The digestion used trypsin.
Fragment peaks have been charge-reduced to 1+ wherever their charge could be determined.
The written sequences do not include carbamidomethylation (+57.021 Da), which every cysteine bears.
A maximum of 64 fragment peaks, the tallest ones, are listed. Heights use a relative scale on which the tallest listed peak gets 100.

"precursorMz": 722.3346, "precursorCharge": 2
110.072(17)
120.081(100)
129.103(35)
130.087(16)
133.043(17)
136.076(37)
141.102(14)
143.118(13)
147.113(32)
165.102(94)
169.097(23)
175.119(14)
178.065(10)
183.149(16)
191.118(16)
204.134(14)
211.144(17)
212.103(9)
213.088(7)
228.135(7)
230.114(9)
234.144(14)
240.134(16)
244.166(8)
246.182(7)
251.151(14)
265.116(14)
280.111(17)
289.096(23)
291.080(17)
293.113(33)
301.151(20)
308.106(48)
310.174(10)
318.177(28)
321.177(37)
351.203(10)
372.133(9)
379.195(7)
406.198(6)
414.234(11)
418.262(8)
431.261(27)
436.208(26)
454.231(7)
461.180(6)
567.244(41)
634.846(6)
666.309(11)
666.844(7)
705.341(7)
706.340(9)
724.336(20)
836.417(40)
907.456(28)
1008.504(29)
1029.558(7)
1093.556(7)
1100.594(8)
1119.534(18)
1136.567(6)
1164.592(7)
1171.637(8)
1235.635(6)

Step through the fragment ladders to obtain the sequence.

Precursor: m/z 722.3346; charge: 2+; neutral mass: 1442.655 Da.

y series | from C-terminus | start H2O + H+ (19.018):
y1 147.113: +128.095 = K
y2 234.144: +87.031 = S
y3 321.177: +87.033 = S
y4 436.208: +115.031 = D
y5 567.244: +131.036 = M
y6 666.309: +99.065 = V
y8 836.417: +170.108 = a mass that would fit A + V, or G + L/I
y9 907.456: +71.039 = A
y10 1008.504: +101.048 = T
y11 1136.567: +128.063 = Q
Remaining mass between the last y ion and MH+: 307.09 = a mass that would fit C(+57.02) + F

These singly charged ions give only part of the sequence: [gap 307.09]QTA[gap 170.108]VMDSSK.

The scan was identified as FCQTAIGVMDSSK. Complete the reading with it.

307.09 Da is FC(cam), whose residues add up to 307.099.
170.108 Da is IG, whose residues add up to 170.106.
Whole peptide: calculated 1442.653 Da, measured 1442.655.

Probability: 99%
Assignments: Imm-F 120.081; y(1)-H2O 129.103; y(1)-NH3 130.087; Imm-C(cam) 133.043; y(1) 147.113; y(2) 234.144; a(2) 280.111; internal QTA 301.151; b(2) 308.106; y(3) 321.177; internal QTAI 414.234; y(4) 436.208; y(9)^2 454.231; internal CQTA 461.180; y(5) 567.244; y(6) 666.309; y(8) 836.417; y(9) 907.456; y(10) 1008.504; y(11)-NH3 1119.534; y(11) 1136.567